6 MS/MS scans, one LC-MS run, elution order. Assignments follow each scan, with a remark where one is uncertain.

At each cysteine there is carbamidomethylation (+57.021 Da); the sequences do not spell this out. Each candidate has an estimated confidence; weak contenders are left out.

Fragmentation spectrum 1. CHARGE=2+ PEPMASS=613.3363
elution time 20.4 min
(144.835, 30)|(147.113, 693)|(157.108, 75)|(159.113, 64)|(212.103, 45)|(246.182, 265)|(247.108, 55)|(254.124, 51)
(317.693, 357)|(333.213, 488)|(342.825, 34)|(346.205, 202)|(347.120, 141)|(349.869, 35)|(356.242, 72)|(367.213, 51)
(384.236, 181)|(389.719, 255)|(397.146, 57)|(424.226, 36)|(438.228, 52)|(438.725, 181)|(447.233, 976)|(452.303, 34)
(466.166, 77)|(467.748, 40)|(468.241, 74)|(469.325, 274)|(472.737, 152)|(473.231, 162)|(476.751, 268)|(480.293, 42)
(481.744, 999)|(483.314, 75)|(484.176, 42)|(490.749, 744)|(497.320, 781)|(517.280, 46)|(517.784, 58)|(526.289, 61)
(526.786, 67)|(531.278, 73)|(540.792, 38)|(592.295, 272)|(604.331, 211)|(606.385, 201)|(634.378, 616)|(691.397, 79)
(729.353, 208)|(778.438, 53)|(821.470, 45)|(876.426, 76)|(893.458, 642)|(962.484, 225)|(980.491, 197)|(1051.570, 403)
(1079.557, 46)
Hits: unidentified

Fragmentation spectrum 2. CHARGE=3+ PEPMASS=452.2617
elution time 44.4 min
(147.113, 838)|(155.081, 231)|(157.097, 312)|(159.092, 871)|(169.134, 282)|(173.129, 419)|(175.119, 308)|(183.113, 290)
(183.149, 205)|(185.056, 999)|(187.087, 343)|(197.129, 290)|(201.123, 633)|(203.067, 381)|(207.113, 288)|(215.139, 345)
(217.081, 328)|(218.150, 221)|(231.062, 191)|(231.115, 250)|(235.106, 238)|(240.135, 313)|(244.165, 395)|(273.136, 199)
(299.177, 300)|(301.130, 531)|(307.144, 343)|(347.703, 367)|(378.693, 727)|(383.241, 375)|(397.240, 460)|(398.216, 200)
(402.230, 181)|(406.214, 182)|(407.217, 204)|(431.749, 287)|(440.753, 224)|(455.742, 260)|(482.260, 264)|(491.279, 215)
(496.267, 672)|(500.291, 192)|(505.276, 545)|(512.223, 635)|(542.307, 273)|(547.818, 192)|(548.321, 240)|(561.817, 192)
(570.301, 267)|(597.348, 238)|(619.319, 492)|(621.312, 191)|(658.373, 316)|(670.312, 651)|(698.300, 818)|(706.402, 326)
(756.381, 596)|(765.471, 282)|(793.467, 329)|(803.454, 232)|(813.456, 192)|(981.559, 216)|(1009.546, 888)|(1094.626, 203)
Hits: unassigned

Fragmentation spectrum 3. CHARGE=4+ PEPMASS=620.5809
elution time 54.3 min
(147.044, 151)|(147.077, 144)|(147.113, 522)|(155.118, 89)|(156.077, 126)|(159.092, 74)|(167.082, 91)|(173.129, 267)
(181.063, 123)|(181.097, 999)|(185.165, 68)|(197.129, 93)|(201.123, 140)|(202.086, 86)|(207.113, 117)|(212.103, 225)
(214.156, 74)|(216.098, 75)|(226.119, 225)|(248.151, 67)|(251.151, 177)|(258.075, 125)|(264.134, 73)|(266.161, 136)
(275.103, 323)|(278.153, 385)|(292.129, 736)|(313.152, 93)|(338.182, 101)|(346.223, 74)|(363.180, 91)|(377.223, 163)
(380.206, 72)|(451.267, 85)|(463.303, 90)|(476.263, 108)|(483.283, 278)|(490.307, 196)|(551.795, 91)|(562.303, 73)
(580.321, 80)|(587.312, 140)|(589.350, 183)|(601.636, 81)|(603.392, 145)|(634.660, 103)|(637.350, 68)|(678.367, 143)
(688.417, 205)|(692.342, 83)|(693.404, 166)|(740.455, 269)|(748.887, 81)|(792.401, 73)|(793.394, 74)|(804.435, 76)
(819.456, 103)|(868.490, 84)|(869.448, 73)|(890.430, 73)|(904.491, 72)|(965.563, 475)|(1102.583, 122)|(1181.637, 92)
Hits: unassigned

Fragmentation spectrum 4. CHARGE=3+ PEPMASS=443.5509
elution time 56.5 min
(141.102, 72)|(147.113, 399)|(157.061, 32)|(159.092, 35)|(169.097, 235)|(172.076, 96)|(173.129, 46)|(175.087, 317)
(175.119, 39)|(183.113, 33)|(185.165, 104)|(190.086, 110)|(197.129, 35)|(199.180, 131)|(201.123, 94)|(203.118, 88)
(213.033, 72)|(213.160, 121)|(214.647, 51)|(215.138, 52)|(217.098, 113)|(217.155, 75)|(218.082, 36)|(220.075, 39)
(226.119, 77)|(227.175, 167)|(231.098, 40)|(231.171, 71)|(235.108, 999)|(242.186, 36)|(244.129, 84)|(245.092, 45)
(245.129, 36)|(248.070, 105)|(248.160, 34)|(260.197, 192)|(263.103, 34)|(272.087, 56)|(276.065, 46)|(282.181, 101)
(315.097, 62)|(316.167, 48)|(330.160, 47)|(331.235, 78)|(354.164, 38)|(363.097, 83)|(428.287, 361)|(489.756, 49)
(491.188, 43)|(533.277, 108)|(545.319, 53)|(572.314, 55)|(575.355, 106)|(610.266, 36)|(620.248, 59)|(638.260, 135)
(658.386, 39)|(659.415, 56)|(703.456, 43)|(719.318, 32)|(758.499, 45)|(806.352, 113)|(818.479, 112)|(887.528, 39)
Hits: no peptide assigned

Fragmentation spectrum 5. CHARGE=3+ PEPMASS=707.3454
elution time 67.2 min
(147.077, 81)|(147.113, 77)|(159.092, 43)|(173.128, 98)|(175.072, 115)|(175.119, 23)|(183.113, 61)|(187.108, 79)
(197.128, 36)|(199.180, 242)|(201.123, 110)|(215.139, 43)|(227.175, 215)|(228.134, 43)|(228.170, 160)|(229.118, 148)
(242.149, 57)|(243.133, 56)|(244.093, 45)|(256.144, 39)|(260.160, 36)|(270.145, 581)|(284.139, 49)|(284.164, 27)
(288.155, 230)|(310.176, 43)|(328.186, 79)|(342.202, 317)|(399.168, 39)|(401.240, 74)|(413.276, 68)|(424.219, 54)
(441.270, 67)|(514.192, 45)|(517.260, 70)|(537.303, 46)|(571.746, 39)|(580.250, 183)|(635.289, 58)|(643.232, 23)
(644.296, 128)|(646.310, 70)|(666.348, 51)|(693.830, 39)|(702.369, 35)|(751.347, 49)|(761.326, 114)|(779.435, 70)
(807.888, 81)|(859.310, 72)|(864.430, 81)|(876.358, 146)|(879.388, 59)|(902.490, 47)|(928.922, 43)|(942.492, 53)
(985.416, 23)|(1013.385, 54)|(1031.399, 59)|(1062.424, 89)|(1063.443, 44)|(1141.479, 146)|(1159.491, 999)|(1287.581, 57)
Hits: unidentified

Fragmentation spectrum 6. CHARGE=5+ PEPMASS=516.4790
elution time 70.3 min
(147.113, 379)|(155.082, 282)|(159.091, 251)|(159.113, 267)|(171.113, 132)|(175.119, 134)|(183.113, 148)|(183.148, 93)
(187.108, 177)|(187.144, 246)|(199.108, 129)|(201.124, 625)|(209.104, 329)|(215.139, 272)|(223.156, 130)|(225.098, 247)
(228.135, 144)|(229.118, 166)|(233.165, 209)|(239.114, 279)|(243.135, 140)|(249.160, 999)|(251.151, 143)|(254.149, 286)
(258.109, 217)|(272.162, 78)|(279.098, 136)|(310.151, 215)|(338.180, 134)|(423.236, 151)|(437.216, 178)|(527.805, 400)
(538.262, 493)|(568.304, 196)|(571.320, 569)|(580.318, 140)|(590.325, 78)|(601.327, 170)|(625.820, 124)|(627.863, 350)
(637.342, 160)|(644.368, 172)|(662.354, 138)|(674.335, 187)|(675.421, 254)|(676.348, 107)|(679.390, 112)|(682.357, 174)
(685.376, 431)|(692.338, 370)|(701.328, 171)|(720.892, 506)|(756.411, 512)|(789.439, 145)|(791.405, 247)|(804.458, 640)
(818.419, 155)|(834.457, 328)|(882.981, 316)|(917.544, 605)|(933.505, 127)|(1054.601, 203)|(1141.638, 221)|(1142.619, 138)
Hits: unidentified

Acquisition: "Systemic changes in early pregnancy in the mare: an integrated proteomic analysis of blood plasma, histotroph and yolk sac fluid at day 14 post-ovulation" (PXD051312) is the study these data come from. Sample: Equus caballus. Digested with trypsin. Which fragmentation method? HCD.